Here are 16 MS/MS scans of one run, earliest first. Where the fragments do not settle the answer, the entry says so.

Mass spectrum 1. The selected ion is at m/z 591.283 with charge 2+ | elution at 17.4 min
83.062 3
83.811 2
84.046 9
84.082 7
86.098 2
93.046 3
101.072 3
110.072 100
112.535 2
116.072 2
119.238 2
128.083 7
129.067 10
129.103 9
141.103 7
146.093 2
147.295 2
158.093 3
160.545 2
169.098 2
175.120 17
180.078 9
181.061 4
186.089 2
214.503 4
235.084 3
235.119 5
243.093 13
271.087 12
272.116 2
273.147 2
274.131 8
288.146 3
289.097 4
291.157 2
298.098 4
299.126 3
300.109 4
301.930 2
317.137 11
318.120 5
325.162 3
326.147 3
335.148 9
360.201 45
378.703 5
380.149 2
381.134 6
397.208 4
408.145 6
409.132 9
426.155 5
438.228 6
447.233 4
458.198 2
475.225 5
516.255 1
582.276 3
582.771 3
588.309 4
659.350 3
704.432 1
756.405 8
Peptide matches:
* QC(cam)HPALDGQR (99%)
Molecular formula: C47H76N18O16S; Explained intensity: 65%; Bond coverage: 7 of 9; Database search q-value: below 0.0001; Protein: Insulin-like growth factor-binding protein 4 (IGFBP4, P22692)
Peaks accounted for:
mz,ion
110.072,imm(H)
360.201,y3
175.120,y1
271.087,b2-H2O
409.132,b3-NH3
84.046,imm(Q-NH3)
756.405,y7
141.103,PA-CO internal
408.145,b3-H2O
438.228,y8-H2O++
426.155,b3
235.119,HP internal
475.225,y4
378.703,y7++
298.098,C(cam)H internal
588.309,y5
397.208,PALD internal
447.233,y8++
289.097,b2
582.771,prec-NH3++
582.276,prec-H2O++
659.350,y6
101.072,a1
158.093,y1-NH3
169.098,PA internal
86.098,imm(L/I)
186.089,GQ internal
458.198,y4-NH3

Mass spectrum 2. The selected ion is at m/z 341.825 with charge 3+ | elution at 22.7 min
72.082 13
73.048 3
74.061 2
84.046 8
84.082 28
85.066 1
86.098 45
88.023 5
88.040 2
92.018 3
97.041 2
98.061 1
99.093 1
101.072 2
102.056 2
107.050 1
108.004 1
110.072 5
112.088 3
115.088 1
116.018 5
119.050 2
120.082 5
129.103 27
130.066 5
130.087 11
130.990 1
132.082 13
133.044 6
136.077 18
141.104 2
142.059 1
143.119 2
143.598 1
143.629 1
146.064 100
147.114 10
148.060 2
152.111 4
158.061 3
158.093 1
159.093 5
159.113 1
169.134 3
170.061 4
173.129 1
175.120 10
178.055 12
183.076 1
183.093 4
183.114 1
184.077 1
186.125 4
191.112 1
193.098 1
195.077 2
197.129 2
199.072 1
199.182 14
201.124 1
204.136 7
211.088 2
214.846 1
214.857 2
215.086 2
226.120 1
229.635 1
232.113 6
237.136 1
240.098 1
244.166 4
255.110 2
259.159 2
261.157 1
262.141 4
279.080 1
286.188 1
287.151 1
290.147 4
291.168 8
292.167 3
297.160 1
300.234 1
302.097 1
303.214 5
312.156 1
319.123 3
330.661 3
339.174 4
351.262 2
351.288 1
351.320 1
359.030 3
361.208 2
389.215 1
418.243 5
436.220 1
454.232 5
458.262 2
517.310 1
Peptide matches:
* C(cam)WC(cam)VDRK (90%)
Molecular formula: C42H66N14O12S2; Explained intensity: 26%; Bond coverage: 5 of 6; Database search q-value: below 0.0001; Protein: Insulin-like growth factor-binding protein 4 (IGFBP4, P22692)
Peaks accounted for:
mz,ion
84.082,imm(K-NH3)
129.103,y1-H2O
72.082,imm(V)
130.087,y1-NH3
147.114,y1
133.044,a1
418.243,y3
303.214,y2
159.093,imm(W)
339.174,y5++
152.111,y2++
319.123,a2
330.661,y5-NH3++
112.088,imm(R-NH3)
88.040,imm(D)
74.061,y1++
259.159,y4++
286.188,y2-NH3
143.598,y2-NH3++
517.310,y4

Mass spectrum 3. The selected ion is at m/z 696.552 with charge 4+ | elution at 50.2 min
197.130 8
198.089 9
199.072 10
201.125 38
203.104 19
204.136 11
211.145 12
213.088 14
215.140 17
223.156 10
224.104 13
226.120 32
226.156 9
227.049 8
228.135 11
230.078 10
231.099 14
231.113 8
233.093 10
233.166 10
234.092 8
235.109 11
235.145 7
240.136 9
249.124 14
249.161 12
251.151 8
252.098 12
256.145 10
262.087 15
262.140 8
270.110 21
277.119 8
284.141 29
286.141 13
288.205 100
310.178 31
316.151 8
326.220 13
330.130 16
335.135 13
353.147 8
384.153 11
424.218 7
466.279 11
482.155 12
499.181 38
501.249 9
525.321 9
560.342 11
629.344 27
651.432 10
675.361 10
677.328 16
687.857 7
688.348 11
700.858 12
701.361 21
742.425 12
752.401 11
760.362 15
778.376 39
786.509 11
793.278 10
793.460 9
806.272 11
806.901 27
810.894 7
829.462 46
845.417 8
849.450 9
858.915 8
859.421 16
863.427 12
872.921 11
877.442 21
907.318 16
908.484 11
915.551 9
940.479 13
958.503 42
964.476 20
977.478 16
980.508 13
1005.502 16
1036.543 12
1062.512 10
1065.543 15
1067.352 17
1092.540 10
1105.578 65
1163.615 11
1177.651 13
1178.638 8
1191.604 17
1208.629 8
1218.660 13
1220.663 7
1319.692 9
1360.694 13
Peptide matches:
* TC(cam)AC(cam)HYNC(cam)PGDNDIFESLYYRK (99%)
Molecular formula: C119H171N33O39S3; Explained intensity: 20%; Bond coverage: 11 of 21; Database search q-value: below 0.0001; Protein: CCN family member 2 (CCN2, P29279)
Peaks accounted for:
mz,ion
1105.578,y8
829.462,y6
958.503,y7
629.344,y4
1067.352,b8
907.318,b7
859.421,y14++ iso1
262.087,b2
1218.660,y9
742.425,y5
466.279,y3
793.278,b6
234.092,a2
858.915,y14++

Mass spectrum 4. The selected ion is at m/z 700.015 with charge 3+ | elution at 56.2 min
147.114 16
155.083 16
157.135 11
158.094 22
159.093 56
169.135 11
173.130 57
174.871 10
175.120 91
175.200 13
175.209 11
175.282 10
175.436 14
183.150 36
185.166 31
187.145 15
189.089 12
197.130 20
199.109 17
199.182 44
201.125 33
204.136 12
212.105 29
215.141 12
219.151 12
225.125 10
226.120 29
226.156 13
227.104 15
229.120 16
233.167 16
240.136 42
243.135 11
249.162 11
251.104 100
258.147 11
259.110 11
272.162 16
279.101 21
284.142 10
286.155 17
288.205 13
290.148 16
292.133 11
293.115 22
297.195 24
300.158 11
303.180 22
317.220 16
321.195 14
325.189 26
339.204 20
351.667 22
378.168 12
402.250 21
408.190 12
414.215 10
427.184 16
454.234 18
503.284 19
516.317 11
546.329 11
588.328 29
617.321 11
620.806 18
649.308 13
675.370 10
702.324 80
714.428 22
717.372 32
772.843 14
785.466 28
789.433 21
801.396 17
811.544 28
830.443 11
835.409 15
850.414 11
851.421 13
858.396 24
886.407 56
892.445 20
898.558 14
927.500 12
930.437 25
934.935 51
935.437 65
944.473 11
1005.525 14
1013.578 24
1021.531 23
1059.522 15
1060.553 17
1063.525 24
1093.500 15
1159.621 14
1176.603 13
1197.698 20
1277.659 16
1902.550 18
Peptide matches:
* KQLC(cam)SFQIYEVPWEDR (90%)
Molecular formula: C95H140N24O28S; Explained intensity: 20%; Bond coverage: 7 of 15; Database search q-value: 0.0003; Protein: Cystatin-SA (CST2, P09228)
Peaks accounted for:
mz,ion
175.120,y1
702.324,y5
159.093,imm(W)
240.136,b2-NH3
930.437,y7
351.667,y5++
158.094,y1-NH3
892.445,b7
801.396,y6
290.148,y2
1093.500,y8
1005.525,b8
300.158,b5-H2O++

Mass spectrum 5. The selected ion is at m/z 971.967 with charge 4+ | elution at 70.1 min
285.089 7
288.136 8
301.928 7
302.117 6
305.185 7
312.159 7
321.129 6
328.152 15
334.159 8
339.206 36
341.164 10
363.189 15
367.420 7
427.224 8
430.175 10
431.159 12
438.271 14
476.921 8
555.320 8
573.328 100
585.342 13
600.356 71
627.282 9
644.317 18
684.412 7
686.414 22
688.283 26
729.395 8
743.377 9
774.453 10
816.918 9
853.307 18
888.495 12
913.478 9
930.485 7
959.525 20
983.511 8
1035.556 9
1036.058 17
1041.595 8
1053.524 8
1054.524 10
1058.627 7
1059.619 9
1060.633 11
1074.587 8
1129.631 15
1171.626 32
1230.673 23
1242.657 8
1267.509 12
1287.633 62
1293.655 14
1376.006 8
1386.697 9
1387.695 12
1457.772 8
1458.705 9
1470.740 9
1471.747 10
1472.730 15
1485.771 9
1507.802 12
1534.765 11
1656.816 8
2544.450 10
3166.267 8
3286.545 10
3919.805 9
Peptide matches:
* QGFDITYESNEWDTEPLQVFVVPHSHNDPGWLK (90%)
Molecular formula: C178H250N44O55; Explained intensity: 41%; Bond coverage: 8 of 32; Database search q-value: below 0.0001; Protein: Alpha-mannosidase 2 (MAN2A1, Q16706)
Peaks accounted for:
mz,ion
600.356,y5
1287.633,y11
339.206,PLQ internal
688.283,PHSHND internal
644.317,y11++
1036.058,y18++ iso1
328.152,TEP internal
438.271,PLQV internal
585.342,PLQVF internal
1387.695,y12 iso1
431.159,b4-NH3
1267.509,b11-NH3
341.164,PGW internal
1054.524,y9 iso1
430.175,b4-H2O
743.377,y13++
816.918,y14++
1485.771,y13
1386.697,y12
1035.556,y18++
1053.524,y9
684.412,PLQVFV internal
930.485,y16++

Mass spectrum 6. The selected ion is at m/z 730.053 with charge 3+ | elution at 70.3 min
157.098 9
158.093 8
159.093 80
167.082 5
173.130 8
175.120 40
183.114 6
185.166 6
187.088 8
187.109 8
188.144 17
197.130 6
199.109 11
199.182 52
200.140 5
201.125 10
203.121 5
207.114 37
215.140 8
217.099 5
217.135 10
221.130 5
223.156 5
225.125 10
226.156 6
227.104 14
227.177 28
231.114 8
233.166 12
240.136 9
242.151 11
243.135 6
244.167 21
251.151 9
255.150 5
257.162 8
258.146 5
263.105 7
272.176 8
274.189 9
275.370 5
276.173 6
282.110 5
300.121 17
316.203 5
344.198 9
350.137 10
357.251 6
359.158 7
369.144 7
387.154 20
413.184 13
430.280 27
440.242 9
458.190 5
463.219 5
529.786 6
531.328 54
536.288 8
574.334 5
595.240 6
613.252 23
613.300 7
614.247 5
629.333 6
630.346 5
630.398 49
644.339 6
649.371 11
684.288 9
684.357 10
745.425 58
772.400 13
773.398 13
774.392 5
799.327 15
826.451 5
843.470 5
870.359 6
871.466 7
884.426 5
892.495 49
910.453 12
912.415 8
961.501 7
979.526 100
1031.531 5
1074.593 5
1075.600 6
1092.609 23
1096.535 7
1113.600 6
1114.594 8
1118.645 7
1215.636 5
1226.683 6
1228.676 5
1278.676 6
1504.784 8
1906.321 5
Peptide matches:
* LLAPSDSPEWLSFDVTGVVR (99%)
Molecular formula: C100H154N24O31; Explained intensity: 62%; Bond coverage: 12 of 19; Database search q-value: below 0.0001; Protein: Transforming growth factor beta-1 proprotein (TGFB1, P01137)
Peaks accounted for:
mz,ion
979.526,y9
159.093,imm(W)
745.425,y7
531.328,y5
199.182,a2
630.398,y6
892.495,y8
175.120,y1
227.177,b2
430.280,y4
613.252,PSDSPE internal
1092.609,y10
387.154,PSDS internal
300.121,PSD internal
227.104,PE internal
413.184,PEW internal
910.453,b9
199.109,PE-CO internal
201.125,LS internal
684.357,b7
350.137,SFD internal
274.189,y2
157.098,GV internal
240.136,VTG-H2O internal
257.162,y2-NH3
173.130,LS-CO internal
1504.784,y13
158.093,y1-NH3
1096.535,b10
263.105,FD internal
613.300,PEWLS internal
1075.600,y10-H2O iso1
183.114,LS-H2O internal
282.110,PSD-H2O internal
463.219,LSFD internal
258.146,VTG internal
1074.593,y10-H2O

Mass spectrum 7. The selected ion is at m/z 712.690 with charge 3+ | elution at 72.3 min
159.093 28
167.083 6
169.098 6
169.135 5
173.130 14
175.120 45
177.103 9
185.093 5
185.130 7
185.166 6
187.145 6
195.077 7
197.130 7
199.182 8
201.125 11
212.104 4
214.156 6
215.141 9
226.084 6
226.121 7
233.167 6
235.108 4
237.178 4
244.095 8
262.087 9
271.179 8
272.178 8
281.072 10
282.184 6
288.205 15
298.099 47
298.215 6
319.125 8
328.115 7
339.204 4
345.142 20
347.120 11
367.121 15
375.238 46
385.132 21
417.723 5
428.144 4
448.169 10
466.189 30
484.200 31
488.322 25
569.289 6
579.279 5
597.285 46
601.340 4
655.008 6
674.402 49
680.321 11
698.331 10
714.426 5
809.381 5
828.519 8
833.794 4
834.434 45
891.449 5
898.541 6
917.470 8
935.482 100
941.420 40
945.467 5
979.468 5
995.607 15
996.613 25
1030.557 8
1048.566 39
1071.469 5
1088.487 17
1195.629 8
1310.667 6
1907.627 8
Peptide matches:
* C(cam)HSVITQDFLTC(cam)WLSIR (99%)
Molecular formula: C94H146N26O27S2; Explained intensity: 78%; Bond coverage: 15 of 16; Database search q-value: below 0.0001; Protein: Tripeptidyl-peptidase 1 (TPP1, O14773)
Peaks accounted for:
mz,ion
935.482,y7
674.402,y5
298.099,b2
375.238,y3
597.285,b5
834.434,y6
175.120,y1
941.420,b8
1048.566,y8
484.200,b4
466.189,b4-H2O
159.093,imm(W)
488.322,y4
385.132,b3
345.142,TQD internal
1088.487,b9
288.205,y2
367.121,b3-H2O
173.130,LS-CO internal
347.120,C(cam)W internal
680.321,b6-H2O
201.125,LS internal
698.331,b6
448.169,TC(cam)W internal
262.087,TC(cam) internal
215.141,IT internal
1195.629,y9
319.125,C(cam)W-CO internal
244.095,QD internal
271.179,y2-NH3
917.470,y7-H2O
1030.557,y8-H2O
197.130,IT-H2O internal
1310.667,y10
187.145,IT-CO internal
569.289,a5
1071.469,b9-NH3
579.279,b5-H2O
417.723,y6++

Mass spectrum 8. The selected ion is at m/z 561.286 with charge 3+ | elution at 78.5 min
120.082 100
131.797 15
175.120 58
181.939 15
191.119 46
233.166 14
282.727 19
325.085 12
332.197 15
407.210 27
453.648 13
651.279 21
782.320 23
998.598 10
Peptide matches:
* AFLLVQDIMEDTMR (90%)
Molecular formula: C73H120N18O23S2; Explained intensity: 75%; Bond coverage: 5 of 13; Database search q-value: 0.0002; Protein: Macrophage colony-stimulating factor 1 (CSF1, P09603)
Peaks accounted for:
mz,ion
120.082,imm(F)
175.120,y1
191.119,a2
407.210,y3
782.320,y6
651.279,y5
332.197,b3

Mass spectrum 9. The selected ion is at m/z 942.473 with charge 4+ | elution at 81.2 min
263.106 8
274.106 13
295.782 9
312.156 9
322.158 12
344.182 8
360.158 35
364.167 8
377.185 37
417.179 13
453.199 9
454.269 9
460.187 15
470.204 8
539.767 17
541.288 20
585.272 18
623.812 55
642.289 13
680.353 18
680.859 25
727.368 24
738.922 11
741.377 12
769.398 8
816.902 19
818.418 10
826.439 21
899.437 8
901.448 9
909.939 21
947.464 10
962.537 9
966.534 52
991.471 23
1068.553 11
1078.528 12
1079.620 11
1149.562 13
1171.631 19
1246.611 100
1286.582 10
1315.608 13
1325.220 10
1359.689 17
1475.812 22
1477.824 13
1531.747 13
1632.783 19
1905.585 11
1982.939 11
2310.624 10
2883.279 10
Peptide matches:
* TLESLLSGLGPAGPFDMVYWTGDIPAHDVWHQTR (90%)
Molecular formula: C172H252N44O50S; Explained intensity: 57%; Bond coverage: 12 of 33; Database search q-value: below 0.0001; Protein: Sphingomyelin phosphodiesterase (SMPD1, P17405)
Peaks accounted for:
mz,ion
1246.611,y10
623.812,y10++
360.158,PFD internal
680.859,y11++ iso1
727.368,y5
991.471,y16++
909.939,y15++
826.439,y6
541.288,y4
1632.783,y14
816.902,y14++
585.272,PAGPFD internal
680.353,y11++
1359.689,y11
539.767,y8++
460.187,WTGD internal
274.106,TGD internal
1531.747,y13
1149.562,y9
417.179,GPFD internal
1078.528,y8
344.182,b3
263.106,FD internal

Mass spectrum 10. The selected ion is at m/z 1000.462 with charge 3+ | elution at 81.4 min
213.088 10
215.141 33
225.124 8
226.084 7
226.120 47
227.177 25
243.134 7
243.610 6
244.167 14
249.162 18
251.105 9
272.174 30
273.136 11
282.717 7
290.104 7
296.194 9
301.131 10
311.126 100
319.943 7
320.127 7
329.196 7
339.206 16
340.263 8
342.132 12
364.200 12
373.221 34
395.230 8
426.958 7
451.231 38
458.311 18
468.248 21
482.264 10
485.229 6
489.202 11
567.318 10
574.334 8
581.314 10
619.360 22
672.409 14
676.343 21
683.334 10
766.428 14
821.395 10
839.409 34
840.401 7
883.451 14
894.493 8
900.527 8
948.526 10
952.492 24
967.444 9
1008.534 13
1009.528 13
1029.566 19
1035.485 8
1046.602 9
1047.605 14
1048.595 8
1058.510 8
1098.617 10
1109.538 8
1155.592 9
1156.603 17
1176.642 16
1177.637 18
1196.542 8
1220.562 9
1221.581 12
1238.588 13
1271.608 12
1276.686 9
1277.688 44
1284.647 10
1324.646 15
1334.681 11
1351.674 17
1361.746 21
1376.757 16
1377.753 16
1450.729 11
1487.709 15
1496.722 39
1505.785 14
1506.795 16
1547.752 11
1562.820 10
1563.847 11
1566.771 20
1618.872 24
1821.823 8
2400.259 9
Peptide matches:
* EIGLWFHPEELVDYTSC(cam)AQNWIYE (90%)
Molecular formula: C139H191N31O42S; Explained intensity: 20%; Bond coverage: 7 of 23; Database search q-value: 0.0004; Protein: Nucleoside diphosphate kinase A (NME1, P15531)
Peaks accounted for:
mz,ion
311.126,y2
215.141,a2
676.343,b11++
1351.674,b11
883.451,b7
1238.588,b10
1547.752,b13-H2O
1450.729,b12
581.314,b5-H2O
1220.562,b10-H2O
395.230,b4-H2O
225.124,b2-H2O
1109.538,b9
243.134,b2

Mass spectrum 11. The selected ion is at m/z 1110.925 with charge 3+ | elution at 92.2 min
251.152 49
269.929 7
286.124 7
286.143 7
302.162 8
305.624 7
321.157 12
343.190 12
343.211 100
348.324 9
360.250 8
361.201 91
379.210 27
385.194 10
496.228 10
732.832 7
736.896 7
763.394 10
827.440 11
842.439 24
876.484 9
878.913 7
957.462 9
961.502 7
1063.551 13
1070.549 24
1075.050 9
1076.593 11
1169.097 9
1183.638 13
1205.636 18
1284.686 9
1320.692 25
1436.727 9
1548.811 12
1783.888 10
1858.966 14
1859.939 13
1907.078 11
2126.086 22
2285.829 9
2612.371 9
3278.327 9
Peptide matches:
* HLQPGMVLTVEPGIYFIDHLLDEALADPAR (90%)
Molecular formula: C152H236N38O44S; Explained intensity: 73%; Bond coverage: 14 of 29; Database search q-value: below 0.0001; Protein: Xaa-Pro dipeptidase (PEPD, P12955)
Peaks accounted for:
mz,ion
343.211,y3
361.201,b3-H2O
251.152,b2
379.210,b3
1320.692,y12
1070.549,y10
842.439,y8
2126.086,y19
1205.636,b11
1858.966,y16
1183.638,y11
1063.551,y19++
1548.811,y14
1076.593,b10
385.194,PGMV internal
763.394,b7
957.462,y9
1169.097,y21-NH3++
1284.686,y23++
876.484,b8
736.896,b14++
286.124,PGM internal

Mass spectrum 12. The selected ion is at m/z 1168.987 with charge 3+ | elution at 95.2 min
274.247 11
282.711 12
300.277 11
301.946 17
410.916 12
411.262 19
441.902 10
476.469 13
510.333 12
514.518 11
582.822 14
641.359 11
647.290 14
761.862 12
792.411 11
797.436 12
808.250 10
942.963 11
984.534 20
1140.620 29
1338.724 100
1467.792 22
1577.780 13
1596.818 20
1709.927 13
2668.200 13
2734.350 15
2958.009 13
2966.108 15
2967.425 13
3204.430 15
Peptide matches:
* SLKGIGDEALPTVLVGVFIEQPTPFVSLFFQR (60%)
* something unlisted (40%)
Peaks accounted for:
mz,ion
1338.724,y11
1140.620,y9
984.534,b10
411.262,LPTV internal
582.822,b12-H2O++
510.333,PTVLV internal
797.436,y6
641.359,b13++

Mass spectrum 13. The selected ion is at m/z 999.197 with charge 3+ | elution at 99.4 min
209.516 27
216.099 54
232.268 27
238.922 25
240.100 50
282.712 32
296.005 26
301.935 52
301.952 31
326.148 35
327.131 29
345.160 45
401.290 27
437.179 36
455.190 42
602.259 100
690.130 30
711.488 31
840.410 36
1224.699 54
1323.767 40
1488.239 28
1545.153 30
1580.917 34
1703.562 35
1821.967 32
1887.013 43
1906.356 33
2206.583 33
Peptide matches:
* (pyro)-QQSQFLC(cam)LAVQEGSLVLLYDFGAGLKK (90%)
Molecular formula: C137H215N33O40S; Explained intensity: 39%; Bond coverage: 7 of 26; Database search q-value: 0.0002; Protein: Laminin subunit alpha-5 (LAMA5, O15230)
Peaks accounted for:
mz,ion
602.259,b5
1224.699,y11
240.100,b2
345.160,C(cam)LA internal
455.190,b4
1323.767,y12
437.179,b4-H2O
1580.917,y15
327.131,b3

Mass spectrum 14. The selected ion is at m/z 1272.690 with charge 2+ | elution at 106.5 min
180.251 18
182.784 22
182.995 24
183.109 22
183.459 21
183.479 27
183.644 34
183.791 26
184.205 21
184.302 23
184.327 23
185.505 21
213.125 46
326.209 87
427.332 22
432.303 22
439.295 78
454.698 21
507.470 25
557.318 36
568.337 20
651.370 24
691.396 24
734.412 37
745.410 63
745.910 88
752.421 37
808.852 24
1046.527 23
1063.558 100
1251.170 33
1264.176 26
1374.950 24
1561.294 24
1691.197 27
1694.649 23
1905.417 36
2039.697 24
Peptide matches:
* (ac)-AVLLETTLGDVVIDLYTEERPR (90%)
Molecular formula: C113H186N28O38; Explained intensity: 49%; Bond coverage: 7 of 21; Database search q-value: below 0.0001; Protein: Peptidyl-prolyl cis-trans isomerase-like 4 (PPIL4, Q8WUA2)
Peaks accounted for:
mz,ion
1063.558,y8
745.910,y12++ iso1
326.209,b3
439.295,b4
745.410,y12++
213.125,b2
752.421,b7-H2O
557.318,y4
1264.176,prec-NH3++
651.370,b6-H2O
1046.527,y8-NH3
568.337,b5

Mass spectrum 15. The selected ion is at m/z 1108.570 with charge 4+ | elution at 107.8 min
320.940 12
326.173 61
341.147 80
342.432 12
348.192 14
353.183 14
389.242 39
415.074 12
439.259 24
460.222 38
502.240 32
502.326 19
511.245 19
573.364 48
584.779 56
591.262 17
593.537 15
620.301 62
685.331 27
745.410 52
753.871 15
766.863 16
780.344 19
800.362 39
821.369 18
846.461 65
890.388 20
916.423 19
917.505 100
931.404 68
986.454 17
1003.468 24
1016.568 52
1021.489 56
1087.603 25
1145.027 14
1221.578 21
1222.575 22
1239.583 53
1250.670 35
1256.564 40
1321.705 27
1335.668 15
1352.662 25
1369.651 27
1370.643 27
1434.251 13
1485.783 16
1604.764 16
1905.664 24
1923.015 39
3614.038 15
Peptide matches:
* QLQGYC(cam)ASLFAILLPQDPSFQMPLDLYAYAVATGDALLEK (90%)
Molecular formula: C204H312N46O60S2; Explained intensity: 60%; Bond coverage: 15 of 39; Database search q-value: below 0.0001; Protein: Galectin-3-binding protein (LGALS3BP, Q08380)
Peaks accounted for:
mz,ion
917.505,y9
341.147,PQD internal
846.461,y8
326.173,PLD internal
1021.489,b9
1239.583,b11
1016.568,y10
745.410,y7
573.364,y5
389.242,y3
1923.015,y18
460.222,PSFQ internal
1250.670,y12
1321.705,y13
1352.662,b12
1087.603,y11
439.259,PLDL internal
1003.468,b9-H2O
1222.575,b11-NH3
1221.578,b11-H2O
890.388,b8-H2O
502.326,y4
821.369,b7
591.262,PSFQM internal
348.192,SLF internal
353.183,b3-NH3

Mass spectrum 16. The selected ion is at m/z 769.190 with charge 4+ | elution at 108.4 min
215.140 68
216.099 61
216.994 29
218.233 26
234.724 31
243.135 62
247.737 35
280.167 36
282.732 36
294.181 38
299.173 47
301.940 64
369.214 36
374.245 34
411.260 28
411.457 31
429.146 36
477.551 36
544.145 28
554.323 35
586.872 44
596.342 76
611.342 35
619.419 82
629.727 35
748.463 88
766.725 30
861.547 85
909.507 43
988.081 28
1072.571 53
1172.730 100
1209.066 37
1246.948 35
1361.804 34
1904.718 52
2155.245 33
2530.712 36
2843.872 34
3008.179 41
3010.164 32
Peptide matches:
* IGQPSIALEYINTAIESTPTLIELFLVK (90%)
Molecular formula: C143H233N31O43; Explained intensity: 41%; Bond coverage: 8 of 27; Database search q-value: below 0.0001; Protein: N-alpha-acetyltransferase 15, NatA auxiliary subunit (NAA15, Q9BXJ9)
Peaks accounted for:
mz,ion
1172.730,y10
748.463,y6
861.547,y7
619.419,y5
596.342,b6
1072.571,b10
299.173,b3
586.872,y10++
909.507,b9
369.214,PSIA internal
554.323,PTLIE internal
611.342,PSIALE internal
374.245,LFL internal

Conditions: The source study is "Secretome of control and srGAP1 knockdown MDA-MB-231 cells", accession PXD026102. The biological material was derived from Homo sapiens. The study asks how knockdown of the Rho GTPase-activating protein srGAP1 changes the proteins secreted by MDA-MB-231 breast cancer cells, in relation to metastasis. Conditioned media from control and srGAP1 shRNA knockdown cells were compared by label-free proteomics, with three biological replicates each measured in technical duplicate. Proteolysis: trypsin. The experiment used Q Exactive HF as its mass spectrometer.